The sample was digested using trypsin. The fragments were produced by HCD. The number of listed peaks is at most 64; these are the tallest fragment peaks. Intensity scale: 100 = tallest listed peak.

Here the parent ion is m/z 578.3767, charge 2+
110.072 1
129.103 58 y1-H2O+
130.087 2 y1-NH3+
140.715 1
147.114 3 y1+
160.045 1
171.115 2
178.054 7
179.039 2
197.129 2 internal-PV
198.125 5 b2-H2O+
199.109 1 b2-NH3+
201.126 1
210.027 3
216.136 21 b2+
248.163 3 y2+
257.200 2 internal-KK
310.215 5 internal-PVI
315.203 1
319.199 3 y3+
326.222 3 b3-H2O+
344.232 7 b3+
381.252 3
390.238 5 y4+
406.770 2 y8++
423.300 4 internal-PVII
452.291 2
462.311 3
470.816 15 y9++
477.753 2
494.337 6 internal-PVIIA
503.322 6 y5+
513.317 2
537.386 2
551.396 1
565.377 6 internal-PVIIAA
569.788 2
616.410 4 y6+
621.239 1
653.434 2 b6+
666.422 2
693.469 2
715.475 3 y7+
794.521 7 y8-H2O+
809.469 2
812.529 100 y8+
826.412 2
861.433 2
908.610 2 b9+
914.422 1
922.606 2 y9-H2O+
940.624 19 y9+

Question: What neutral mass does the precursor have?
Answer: (m/z − 1.00728) × 2 = 1154.739 Da.

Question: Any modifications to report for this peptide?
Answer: No, nothing to report.

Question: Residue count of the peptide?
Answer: The peptide has 11 residues.

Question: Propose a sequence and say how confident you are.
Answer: SKKPVIIAATK, 99%

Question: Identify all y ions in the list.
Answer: y1, y2, y3, y4, y5, y6, y7, y8 and y9.

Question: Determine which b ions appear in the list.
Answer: b2, b3, b6 and b9.

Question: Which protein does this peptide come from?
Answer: Rho GTPase-activating protein 5 (ARHGAP5, Q13017), residues 190 to 200.

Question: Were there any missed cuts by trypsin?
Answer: n = 1; after K2.